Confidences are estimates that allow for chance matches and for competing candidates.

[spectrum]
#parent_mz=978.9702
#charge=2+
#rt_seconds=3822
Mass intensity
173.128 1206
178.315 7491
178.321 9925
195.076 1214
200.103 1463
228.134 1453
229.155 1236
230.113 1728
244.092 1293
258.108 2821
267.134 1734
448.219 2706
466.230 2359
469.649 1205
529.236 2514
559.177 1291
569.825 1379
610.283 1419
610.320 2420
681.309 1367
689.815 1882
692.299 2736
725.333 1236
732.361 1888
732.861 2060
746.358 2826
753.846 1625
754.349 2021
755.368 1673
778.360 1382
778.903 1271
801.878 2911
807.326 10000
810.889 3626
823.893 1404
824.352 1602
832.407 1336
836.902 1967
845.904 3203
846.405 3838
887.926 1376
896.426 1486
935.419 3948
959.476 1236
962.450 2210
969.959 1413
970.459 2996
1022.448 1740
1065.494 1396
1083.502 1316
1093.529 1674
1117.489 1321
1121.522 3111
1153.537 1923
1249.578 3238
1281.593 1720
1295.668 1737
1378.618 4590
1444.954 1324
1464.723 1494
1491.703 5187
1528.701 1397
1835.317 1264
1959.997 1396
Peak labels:
- 267.13: y2+ +TF
- 466.23: y4+ +QA
- 529.24: b4+
- 692.30: b5+ +Y
- 807.33: b6+ +N[Deamidated]
- 935.42: b7+ +K
- 1022.45: b8+ +S
- 1121.52: b9+ +V
- 1249.58: b10+ +Q
- 1378.62: b11+ +E
- 689.82: b11++
- 1491.70: b12+ +I
- 746.36: b12++
- 845.90: b14++ +QA
- 896.43: b15++ +T
- 448.22: y4-H2O+
- 801.88: b13-NH3++
- 836.90: b14-H2O++
- 1093.53: a9+
- 969.96: precursor-H2O++
- 970.46: precursor-NH3++
- 200.10: internal QA
- 228.13: internal VQ
- 230.11: internal QE-CO
- 244.09: internal NE
- 258.11: internal QE
- 846.41: b14++ isotope
Putative peptide: RNEEYN[Deamidated]KSVQEIQATF, probability 0.99
Mods: deamidation on N6; Cleavages seen: 11 of 15; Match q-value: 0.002

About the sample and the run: The sample derives from Homo sapiens. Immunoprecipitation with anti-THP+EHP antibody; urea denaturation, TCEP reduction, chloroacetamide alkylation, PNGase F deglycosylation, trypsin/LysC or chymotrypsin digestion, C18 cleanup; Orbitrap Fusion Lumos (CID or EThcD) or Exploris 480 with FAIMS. The sample: method: Orbitrap Fusion Lumos, chymotrypsin digest, EThcD. Proteolytic enzyme: chymotrypsin. Frag. method: HCD.